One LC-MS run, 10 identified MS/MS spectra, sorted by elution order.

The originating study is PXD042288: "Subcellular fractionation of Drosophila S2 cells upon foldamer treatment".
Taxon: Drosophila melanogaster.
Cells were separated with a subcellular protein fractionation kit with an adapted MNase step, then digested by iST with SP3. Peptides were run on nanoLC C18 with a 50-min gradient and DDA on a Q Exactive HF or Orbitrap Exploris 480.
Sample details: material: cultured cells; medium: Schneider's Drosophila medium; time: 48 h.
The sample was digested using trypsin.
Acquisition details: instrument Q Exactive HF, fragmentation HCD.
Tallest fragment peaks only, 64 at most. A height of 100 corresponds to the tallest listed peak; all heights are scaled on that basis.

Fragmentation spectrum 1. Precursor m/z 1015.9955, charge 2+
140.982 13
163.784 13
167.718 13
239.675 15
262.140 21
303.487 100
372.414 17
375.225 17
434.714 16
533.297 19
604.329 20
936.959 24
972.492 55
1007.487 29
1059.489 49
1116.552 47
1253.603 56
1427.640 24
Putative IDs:
* SASLYQQHGSPEAAASALDK | highly likely, 90%
Interpreted peaks: y2+ (262.140), y3+ (375.225), y5+ (533.297), y6+ (604.329), y18++ (936.959), y10+ (972.492), precursor-NH3++ (1007.487), b10+ (1059.489), y12+ (1116.552), y13+ (1253.603), b14+ (1427.640)

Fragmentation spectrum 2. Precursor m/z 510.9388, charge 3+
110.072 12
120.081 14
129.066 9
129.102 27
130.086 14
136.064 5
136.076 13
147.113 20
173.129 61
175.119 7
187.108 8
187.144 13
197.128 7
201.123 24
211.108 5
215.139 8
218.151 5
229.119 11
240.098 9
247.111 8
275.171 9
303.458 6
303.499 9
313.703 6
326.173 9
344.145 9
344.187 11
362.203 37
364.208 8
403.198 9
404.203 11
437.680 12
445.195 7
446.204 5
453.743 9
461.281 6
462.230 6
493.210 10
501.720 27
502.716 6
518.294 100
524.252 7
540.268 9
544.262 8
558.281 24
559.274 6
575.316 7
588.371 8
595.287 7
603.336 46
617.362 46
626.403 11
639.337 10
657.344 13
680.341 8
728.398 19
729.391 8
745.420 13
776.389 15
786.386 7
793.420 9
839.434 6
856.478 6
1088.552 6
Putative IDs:
* LTEVDVEQVGVSGAK | almost certain, 99%
Interpreted peaks: GA internal (129.066), y1-H2O+ (129.102), y1-NH3+ (130.086), y1+ (147.113), VS internal (187.108), a2+ (187.144), b2-H2O+ (197.128), y2-NH3+ (201.123), EV-H2O internal (211.108), b2+ (215.139), y2+ (218.151), EV internal (229.119), y3+ (275.171), b3-H2O+ (326.173), EVD internal (344.145), y4+ (362.203), y8-H2O++ (364.208), TEVD internal (445.195), y6+ (518.294), b5-H2O+ (540.268), b5+ (558.281), y7+ (617.362), b6-H2O+ (639.337), b6+ (657.344), y8-NH3+ (728.398), y8+ (745.420), b7+ (786.386), y11+ (1088.552)

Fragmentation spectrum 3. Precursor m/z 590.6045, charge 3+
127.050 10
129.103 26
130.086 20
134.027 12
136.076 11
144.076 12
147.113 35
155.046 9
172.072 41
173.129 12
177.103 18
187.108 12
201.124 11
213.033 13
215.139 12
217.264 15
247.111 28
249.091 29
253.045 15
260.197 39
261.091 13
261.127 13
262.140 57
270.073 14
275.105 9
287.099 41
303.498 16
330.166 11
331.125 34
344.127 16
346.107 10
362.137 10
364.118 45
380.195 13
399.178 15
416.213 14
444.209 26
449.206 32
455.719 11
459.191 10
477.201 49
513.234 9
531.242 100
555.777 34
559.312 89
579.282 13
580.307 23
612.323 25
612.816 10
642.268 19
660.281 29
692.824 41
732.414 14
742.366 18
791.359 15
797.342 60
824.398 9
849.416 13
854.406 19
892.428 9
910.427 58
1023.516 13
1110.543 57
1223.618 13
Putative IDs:
* NGDVC[+58.0055]ISILHEPGDDK | highly likely, 90%
Interpreted peaks: y1-H2O+ (129.103), y1-NH3+ (130.086), a2+ (144.076), y1+ (147.113), b2-NH3+ (155.046), b2+ (172.072), IS-CO internal (173.129), IS internal (201.124), C[+58.0055]I-CO internal (247.111), VC[+58.0055] internal (261.091), y2+ (262.140), b3-NH3+ (270.073), C[+58.0055]I internal (275.105), b3+ (287.099), C[+58.0055]IS-H2O internal (344.127), C[+58.0055]IS internal (362.137), LHE internal (380.195), y7++ (399.178), y8++ (455.719), y5-H2O+ (513.234), y5+ (531.242), b10++ (555.777), y11++ (612.323), b6-H2O+ (642.268), y6+ (660.281), y12++ (692.824), y13++ (742.366), y14-NH3++ (791.359), y7+ (797.342), y8-H2O+ (892.428), y8+ (910.427), y9+ (1023.516), b10+ (1110.543), y11+ (1223.618)

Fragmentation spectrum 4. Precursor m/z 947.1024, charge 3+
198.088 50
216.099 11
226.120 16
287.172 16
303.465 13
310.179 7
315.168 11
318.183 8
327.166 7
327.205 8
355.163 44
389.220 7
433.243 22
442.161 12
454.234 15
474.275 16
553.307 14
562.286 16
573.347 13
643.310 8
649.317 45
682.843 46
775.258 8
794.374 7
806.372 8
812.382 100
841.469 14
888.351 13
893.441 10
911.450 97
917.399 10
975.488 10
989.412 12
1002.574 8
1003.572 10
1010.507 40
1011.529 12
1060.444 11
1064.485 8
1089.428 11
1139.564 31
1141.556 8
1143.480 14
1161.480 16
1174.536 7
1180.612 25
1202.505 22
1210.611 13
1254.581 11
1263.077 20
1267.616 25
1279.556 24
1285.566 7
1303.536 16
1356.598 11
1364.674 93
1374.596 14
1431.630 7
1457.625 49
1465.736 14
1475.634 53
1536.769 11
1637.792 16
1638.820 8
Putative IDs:
* GSAVDEDDYHLTATPGAEVVYSEGTQK | almost certain, 99%
Interpreted peaks: b3-H2O+ (198.088), b3+ (216.099), PGA internal (226.120), a4+ (287.172), b4+ (315.168), ATPG internal (327.166), PGAE internal (355.163), y4+ (433.243), PGAEV internal (454.234), y5+ (562.286), y6+ (649.317), y13++ (682.843), y7-H2O+ (794.374), y7+ (812.382), y8-H2O+ (893.441), y8+ (911.450), y9+ (1010.507), b10+ (1089.428), y10+ (1139.564), b11+ (1202.505), y11+ (1210.611), y23-NH3++ (1254.581), y23++ (1263.077), y12+ (1267.616), b12+ (1303.536), b13-H2O+ (1356.598), y13+ (1364.674), b13+ (1374.596), b14-H2O+ (1457.625), y14+ (1465.736), b14+ (1475.634), y15+ (1536.769), y16+ (1637.792)

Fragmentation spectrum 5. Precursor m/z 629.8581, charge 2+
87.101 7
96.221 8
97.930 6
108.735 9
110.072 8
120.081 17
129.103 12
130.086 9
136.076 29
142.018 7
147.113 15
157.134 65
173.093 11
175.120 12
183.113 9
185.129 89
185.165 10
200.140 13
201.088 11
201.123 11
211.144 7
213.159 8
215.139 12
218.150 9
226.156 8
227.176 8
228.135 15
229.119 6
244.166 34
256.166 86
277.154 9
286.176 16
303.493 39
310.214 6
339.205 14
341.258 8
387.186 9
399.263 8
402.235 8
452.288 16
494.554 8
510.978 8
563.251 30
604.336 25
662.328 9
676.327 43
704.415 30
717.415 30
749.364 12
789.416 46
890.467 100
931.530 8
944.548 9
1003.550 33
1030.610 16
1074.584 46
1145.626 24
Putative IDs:
* IAALTLIC[+58.0055]SAPK | highly likely, 90%
Interpreted peaks: y1-H2O+ (129.103), y1-NH3+ (130.086), y1+ (147.113), a2+ (157.134), b2+ (185.129), LT internal (215.139), y2-H2O+ (226.156), LI internal (227.176), y2+ (244.166), b3+ (256.166), ALT internal (286.176), ALTL internal (399.263), y4+ (402.235), b5-H2O+ (452.288), y5+ (563.251), y7+ (789.416), y8+ (890.467), y9+ (1003.550), y10+ (1074.584), y11+ (1145.626)

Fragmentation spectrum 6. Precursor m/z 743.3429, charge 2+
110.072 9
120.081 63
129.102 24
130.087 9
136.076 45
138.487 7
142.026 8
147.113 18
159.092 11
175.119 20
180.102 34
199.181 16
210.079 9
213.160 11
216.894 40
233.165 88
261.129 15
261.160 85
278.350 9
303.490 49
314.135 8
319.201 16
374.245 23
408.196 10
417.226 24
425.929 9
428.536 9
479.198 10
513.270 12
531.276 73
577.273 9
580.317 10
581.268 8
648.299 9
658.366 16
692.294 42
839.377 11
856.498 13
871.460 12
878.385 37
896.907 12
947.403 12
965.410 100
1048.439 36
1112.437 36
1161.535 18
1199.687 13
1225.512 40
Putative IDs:
* LFLM[+15.9949]SWC[+58.0055]PDTAK | highly likely, 90%
Interpreted peaks: immonium F (120.081), y1-H2O+ (129.102), y1-NH3+ (130.087), y1+ (147.113), immonium W (159.092), a2+ (233.165), LM[+15.9949] internal (261.129), b2+ (261.160), PDT internal (314.135), y3+ (319.201), b3+ (374.245), FLM[+15.9949] internal (408.196), y5-H2O+ (513.270), y5+ (531.276), y6+ (692.294), y7+ (878.385), y8-H2O+ (947.403), y8+ (965.410), y9-CH4SO+ (1048.439), y9+ (1112.437), y10-CH4SO+ (1161.535), y10+ (1225.512)

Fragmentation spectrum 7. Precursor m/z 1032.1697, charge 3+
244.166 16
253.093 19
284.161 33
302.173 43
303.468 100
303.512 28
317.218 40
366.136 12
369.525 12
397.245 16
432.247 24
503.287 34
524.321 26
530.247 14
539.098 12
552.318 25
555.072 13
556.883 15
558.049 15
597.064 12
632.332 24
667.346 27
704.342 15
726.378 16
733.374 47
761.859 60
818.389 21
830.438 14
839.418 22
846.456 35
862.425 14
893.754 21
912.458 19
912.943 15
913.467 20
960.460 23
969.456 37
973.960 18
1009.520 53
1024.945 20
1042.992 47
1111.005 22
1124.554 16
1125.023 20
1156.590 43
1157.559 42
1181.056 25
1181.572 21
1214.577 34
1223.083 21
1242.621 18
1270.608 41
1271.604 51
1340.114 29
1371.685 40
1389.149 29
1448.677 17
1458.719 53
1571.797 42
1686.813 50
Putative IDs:
* SITLHDTATC[+58.0055]GLHDLSSQFYLTEADIGK | highly likely, 90%
Interpreted peaks: HD internal (253.093), b3-H2O+ (284.161), b3+ (302.173), y3+ (317.218), b4-H2O+ (397.245), y4+ (432.247), y5+ (503.287), a5+ (524.321), b5+ (552.318), y6+ (632.332), b6+ (667.346), y7+ (733.374), b8+ (839.418), y8+ (846.456), y16++ (912.458), y17-NH3++ (960.460), y9+ (1009.520), b20++ (1125.023), y10+ (1156.590), b21++ (1181.572), y22++ (1214.577), b22-H2O++ (1223.083), b12+ (1271.604), y12+ (1371.685), y13+ (1458.719), y14+ (1571.797), y15+ (1686.813)

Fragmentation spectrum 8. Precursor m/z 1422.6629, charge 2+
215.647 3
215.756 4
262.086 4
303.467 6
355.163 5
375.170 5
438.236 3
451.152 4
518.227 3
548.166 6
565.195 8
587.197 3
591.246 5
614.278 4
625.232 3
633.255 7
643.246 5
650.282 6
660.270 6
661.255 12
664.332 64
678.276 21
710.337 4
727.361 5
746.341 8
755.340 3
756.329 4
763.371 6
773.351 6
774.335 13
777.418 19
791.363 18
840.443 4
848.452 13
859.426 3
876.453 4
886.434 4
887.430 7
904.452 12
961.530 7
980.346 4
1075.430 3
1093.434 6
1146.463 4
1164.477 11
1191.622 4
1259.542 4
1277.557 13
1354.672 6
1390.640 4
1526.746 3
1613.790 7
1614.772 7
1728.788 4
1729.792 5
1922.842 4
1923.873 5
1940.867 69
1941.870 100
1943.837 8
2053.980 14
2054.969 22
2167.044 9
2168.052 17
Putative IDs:
* SSEM(ox)NILLPDDSGDYTELALPEQYK | almost certain, 99%
Interpreted peaks: M(ox)N internal (262.086), PEQ internal (355.163), M(ox)NI internal (375.170), y3+ (438.236), b4+ (451.152), PEQY internal (518.227), b5-NH3+ (548.166), b5+ (565.195), PDDSGD internal (587.197), b6-CH4SO+ (614.278), a6+ (650.282), b6-H2O+ (660.270), b6-NH3+ (661.255), y5+ (664.332), b6+ (678.276), b7-CH4SO+ (727.361), a7+ (763.371), b7-H2O+ (773.351), b7-NH3+ (774.335), y6+ (777.418), b7+ (791.363), b8-CH4SO+ (840.443), y7+ (848.452), a8+ (876.453), b8-H2O+ (886.434), b8-NH3+ (887.430), b8+ (904.452), y8+ (961.530), y10+ (1191.622), y11+ (1354.672), y13+ (1526.746), y14+ (1613.790), y15+ (1728.788), y15+ isotope (1729.792), y17-H2O+ (1922.842), y17-NH3+ (1923.873), y17+ (1940.867), y17+ isotope (1941.870), y18+ (2053.980), y18+ isotope (2054.969), y19+ (2167.044), y19+ isotope (2168.052)

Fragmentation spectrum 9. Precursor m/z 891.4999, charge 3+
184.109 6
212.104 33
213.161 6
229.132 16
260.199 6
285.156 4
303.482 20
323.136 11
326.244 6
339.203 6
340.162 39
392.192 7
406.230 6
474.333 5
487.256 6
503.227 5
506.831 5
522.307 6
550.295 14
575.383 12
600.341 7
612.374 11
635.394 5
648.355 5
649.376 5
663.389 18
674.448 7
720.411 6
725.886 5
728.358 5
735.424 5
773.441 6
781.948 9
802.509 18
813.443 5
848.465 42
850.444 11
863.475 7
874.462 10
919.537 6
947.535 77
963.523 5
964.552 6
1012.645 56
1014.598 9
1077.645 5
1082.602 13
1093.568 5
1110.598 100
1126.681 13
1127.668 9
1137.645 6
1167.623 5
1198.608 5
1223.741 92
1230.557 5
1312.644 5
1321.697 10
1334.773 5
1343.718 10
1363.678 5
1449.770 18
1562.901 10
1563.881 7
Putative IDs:
* AIIDHLGQVYPNQPNPLQVTTLLK | almost certain, 99%
Interpreted peaks: PN-CO internal (184.109), PN internal (212.104), y2+ (260.199), GQV internal (285.156), PLQ internal (339.203), PNQ internal (340.162), y4+ (474.333), YPNQ internal (503.227), y9++ (506.831), a5+ (522.307), b5+ (550.295), y5+ (575.383), y11++ (612.374), a6+ (635.394), b6+ (663.389), y6+ (674.448), b7+ (720.411), y14-NH3++ (773.441), y14++ (781.948), y7+ (802.509), b8+ (848.465), y15++ (863.475), a9+ (919.537), b9+ (947.535), y9+ (1012.645), a10+ (1082.602), b10-NH3+ (1093.568), b10+ (1110.598), y10+ (1126.681), y11+ (1223.741), b12+ (1321.697), y12-NH3+ (1334.773), b13+ (1449.770), y14+ (1562.901)

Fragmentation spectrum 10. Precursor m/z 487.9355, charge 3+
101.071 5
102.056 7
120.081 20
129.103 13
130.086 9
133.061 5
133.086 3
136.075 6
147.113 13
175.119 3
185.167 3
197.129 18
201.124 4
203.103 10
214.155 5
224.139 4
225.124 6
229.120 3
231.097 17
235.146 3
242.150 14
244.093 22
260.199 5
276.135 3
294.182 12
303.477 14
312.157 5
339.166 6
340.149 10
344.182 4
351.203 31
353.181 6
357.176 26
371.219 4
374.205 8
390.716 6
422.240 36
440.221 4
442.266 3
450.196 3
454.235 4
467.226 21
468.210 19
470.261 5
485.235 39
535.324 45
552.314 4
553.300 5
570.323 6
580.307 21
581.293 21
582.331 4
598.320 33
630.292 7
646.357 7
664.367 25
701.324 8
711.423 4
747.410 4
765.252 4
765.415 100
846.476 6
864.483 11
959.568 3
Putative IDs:
* QLDQLVTELAGFK | almost certain, 99%
Interpreted peaks: a1+ (101.071), immonium E (102.056), immonium F (120.081), y1-H2O+ (129.103), y1-NH3+ (130.086), y1+ (147.113), VT internal (201.124), TE-CO internal (203.103), a2+ (214.155), b2-H2O+ (224.139), b2-NH3+ (225.124), LD internal (229.120), TE internal (231.097), b2+ (242.150), DQ internal (244.093), AGF internal (276.135), y2+ (294.182), b3-H2O+ (339.166), b3-NH3+ (340.149), TEL internal (344.182), y3+ (351.203), b3+ (357.176), y7-H2O++ (374.205), y4+ (422.240), QLVT internal (442.266), b4-H2O+ (467.226), b4-NH3+ (468.210), LDQL internal (470.261), b4+ (485.235), y5+ (535.324), a5+ (570.323), b5-H2O+ (580.307), b5-NH3+ (581.293), b5+ (598.320), y6-H2O+ (646.357), y6+ (664.367), y7-H2O+ (747.410), y7+ (765.415), y8-H2O+ (846.476), y8+ (864.483)